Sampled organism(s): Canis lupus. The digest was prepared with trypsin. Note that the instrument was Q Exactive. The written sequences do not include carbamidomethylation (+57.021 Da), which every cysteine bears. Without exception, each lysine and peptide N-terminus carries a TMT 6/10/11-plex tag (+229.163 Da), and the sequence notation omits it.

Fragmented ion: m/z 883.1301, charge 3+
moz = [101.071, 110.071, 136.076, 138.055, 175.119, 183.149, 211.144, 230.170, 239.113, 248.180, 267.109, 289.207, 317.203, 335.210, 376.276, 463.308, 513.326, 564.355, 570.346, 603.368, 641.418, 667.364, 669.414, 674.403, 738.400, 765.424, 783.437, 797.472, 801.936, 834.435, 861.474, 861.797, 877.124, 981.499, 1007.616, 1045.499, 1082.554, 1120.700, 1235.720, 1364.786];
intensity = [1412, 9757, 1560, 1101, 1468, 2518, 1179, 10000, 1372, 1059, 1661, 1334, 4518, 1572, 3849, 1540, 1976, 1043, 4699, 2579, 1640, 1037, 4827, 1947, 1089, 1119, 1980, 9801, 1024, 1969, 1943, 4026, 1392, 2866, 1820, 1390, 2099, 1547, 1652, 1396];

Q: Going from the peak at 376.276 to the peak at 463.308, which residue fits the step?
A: A residue mass of 87.032, that of serine (S), matches the observed gap of 87.032.

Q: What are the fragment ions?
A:
376.276	y1
463.308	y2
667.364	y4
738.400	y5
1045.499	y7
317.203	b1
513.326	b3
570.346	b4
669.414	b5
797.472	b6
1007.616	b8
1120.700	b9
1235.720	b10
801.936	b13²⁺
603.368	y4-CH4SO
674.403	y5-CH4SO
834.435	y6-CH4SO
981.499	y7-CH4SO
1082.554	y8-CH4SO
289.207	a1
641.418	a5
861.797	parent-CH4SO³⁺
877.124	parent-H2O³⁺
183.149	PI-CO internal
211.144	PI internal
239.113	HT internal
267.109	EH internal
101.071	imm(Q)
110.071	imm(H)
230.170	tag ion

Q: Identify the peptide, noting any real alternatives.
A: SPVGVQPILN[+0.9840]EHTFCAGM[+15.9949]SK
Confidence in the match: 90%
Alternatives: SPVGVQPILNEHTFCAGM[+15.9949]SK with an M+1 precursor (confidence 10%)
The 1 Da shift has two readings: isotope or deamidation.

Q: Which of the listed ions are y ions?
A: y1, y2, y4, y5 and y7.

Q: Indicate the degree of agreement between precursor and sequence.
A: The error is +5.0 ppm, given a calculated m/z of 883.1257.